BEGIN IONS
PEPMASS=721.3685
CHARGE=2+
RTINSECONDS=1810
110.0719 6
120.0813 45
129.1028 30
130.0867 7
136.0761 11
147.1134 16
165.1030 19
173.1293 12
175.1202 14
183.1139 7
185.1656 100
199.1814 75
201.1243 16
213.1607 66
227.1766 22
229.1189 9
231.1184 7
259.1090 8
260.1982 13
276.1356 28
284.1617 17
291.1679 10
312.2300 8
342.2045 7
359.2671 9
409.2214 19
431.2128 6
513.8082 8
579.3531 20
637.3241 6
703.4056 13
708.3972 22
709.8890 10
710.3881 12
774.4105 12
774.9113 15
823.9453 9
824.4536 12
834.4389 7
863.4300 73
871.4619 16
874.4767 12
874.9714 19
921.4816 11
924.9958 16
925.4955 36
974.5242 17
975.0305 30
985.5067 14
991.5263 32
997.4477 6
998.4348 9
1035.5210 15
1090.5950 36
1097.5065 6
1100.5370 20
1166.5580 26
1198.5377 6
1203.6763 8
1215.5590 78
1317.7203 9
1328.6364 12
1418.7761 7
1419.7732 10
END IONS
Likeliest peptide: LLDDNYEGYVLK
ID confidence: 0.65
Runners-up: LIDDNYEGYVLK (0.30)
Leucine and isoleucine cannot be told apart here.
Marked peaks for the leading candidate:
y1-18	129.1028
y1-17	130.0867
Y immonium	136.0761
y1	147.1134
a2	199.1814
b2	227.1766
y2	260.1982
b3	342.2045
y3	359.2671
y5	579.3531
y6	708.3972
y7	871.4619
y8	985.5067
y9	1100.5370
y10-17	1198.5377
y10	1215.5590
y11	1328.6364
Looks chimeric with: VIVTTVETNIVKPELDYAR, 3+, precursor 720.74. Ions: y1 175.1202, b2 213.1607, b3 312.2300, y3 409.2214, y7 863.4300, y8 991.5263, y9 1090.5950, y10 1203.6763, y11 1317.7203, y12 1418.7761

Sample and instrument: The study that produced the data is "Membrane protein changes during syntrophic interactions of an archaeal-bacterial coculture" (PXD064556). The study's record names Nitratidesulfovibrio vulgaris str. Hildenborough and Methanococcus maripaludis S2. Experimental condition: material: whole cells; medium: CCMA medium, anaerobic, 37 °C; time: stationary phase. For digestion, trypsin was used. Fragment spectra were generated by HCD and measured on Orbitrap Exploris 480.